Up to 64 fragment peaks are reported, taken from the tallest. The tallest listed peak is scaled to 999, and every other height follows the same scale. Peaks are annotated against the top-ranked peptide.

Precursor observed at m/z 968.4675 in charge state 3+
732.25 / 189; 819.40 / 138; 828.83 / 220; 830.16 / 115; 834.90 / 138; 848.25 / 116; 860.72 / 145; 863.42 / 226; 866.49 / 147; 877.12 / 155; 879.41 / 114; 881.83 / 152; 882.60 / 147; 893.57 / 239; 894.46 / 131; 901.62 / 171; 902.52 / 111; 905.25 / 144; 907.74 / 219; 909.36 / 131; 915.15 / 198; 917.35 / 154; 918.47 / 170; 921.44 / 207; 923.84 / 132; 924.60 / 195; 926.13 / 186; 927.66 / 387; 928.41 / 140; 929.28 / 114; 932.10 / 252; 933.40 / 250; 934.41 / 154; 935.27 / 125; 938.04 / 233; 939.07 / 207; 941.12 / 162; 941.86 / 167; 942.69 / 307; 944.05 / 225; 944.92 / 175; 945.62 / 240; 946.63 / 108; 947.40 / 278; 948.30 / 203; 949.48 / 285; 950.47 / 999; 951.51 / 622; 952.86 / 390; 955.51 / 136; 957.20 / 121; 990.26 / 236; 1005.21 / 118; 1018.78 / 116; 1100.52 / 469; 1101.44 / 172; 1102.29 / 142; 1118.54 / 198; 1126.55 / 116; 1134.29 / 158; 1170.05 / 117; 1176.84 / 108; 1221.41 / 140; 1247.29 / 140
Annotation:
732.25	y(6)+
893.57	y(16)++ or b(17)++
950.47	y(17)++ or b(18)++
1005.21	y(9)+ or b(10)+
1100.52	b(11)-H2O+ or y(10)-H2O+
1118.54	y(10)+ or b(11)+
Suggested sequence: SQQSVMEASGLEPLLTNLASDPDMDVR
Confidence: 60%
Alternative assignments: none of these [40%]
Observed mass: 2902.381 Da

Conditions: Digestion of the proteins employed trypsin. The experiment used CID for fragmentation. Fragment m/z values are accurate only to about 0.5.